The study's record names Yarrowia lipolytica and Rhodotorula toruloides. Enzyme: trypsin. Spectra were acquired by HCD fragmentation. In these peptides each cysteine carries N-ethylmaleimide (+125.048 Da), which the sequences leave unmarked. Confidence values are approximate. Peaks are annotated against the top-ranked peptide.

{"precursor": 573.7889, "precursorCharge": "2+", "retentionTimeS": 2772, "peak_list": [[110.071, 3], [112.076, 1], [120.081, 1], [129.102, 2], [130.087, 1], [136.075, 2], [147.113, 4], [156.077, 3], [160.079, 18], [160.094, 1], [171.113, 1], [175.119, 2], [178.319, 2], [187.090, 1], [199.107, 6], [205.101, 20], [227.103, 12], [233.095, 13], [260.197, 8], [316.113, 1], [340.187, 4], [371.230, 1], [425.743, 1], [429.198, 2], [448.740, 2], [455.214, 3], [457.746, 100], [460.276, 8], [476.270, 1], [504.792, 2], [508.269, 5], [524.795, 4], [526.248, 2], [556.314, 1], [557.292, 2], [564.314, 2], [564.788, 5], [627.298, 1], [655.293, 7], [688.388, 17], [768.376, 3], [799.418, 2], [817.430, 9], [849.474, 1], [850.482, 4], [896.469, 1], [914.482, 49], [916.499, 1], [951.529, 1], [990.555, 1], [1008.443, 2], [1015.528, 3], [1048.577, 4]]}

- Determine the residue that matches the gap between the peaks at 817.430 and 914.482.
  The residue mass of proline (P) is 97.053, which matches the gap of 97.052.

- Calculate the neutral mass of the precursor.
  1145.563 Da, from (m/z − 1.00728) × 2.

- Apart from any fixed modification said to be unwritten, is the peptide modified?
  No modifications to list.

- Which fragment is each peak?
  {"y1 +K": 147.113, "y2 +I": 260.197, "y4 +AE": 460.276, "y6 +LD": 688.388, "y7 +E": 817.430, "y8 +P": 914.482, "y8^2+": 457.746, "y9 +T": 1015.528, "y9^2+": 508.269, "b2 +MT": 233.095, "y1-H2O": 129.102, "y1-NH3": 130.087, "y3-H2O": 371.230, "y5-H2O": 557.292, "y7-H2O": 799.418, "y8-H2O": 896.469, "y8-H2O^2+": 448.740, "a2": 205.101, "parent-H2O^2+": 564.788, "int. TP-CO": 171.113, "int. TP": 199.107, "int. PE": 227.103, "int. DAE": 316.113, "int. PEL": 340.187, "int. ELDA": 429.198, "int. PELD": 455.214, "int. PELDA": 526.248, "int. PELDAE": 655.293}

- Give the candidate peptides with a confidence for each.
  MTPELDAEIK 0.99

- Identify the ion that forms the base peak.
  The annotation at m/z 457.746 is y8^2+, which stands for the last 8 residues (PELDAEIK), charge 2+.

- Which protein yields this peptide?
  ATP synthase subunit alpha (Rt10032_c03g1679, A0A511KBE9, Rhodotorula toruloides), residues 513 to 522 (shared; other genes: 3).